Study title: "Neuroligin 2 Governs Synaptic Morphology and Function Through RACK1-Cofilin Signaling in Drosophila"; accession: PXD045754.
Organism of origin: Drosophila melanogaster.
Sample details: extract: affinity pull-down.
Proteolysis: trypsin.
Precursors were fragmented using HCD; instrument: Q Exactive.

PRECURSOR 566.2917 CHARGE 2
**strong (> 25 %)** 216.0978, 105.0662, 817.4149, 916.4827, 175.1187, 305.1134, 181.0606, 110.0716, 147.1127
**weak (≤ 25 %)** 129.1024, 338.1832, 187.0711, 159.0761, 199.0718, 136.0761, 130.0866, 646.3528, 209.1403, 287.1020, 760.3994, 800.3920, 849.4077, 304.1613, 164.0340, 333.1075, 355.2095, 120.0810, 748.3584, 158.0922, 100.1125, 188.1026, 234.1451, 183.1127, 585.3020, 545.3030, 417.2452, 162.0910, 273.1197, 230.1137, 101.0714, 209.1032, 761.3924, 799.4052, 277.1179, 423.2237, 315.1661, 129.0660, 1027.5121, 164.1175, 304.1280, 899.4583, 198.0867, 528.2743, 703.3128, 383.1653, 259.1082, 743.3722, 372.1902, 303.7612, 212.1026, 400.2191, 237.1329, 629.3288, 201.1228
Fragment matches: 101.07: Imm-Q, 158.09: y1-NH3+, 175.12: y1+, 188.10: a2+, 198.09: b2-H2O+, 199.07: b2-NH3+, 212.10: int. TQ-H2O, 216.10: b2+, 230.11: int. TQ, 273.12: int. GNT, 304.16: y2+, 315.17: b3+, 372.19: b4+, 400.22: y3-NH3+, 417.25: y3+, 528.27: y4-NH3+, 545.30: y4+, 629.33: y5-NH3+, 646.35: y5+, 743.37: y6-NH3+, 760.40: y6+, 799.41: y7-H2O+, 800.39: y7-NH3+, 817.41: y7+, 899.46: y8-NH3+, 916.48: y8+, 1027.51: y9-NH3+
Plausible peptides:
#1 SQVGNTQIER 99%
PTMs: none; Molecular formula: C45H78N16O18; Precursor error: +0.7 ppm; Matched intensity: 47%; Cleavages seen: 8 of 9; Organism: Drosophila melanogaster; Observed mass: 1130.569 Da; Order not shown by the fragments: S1-Q2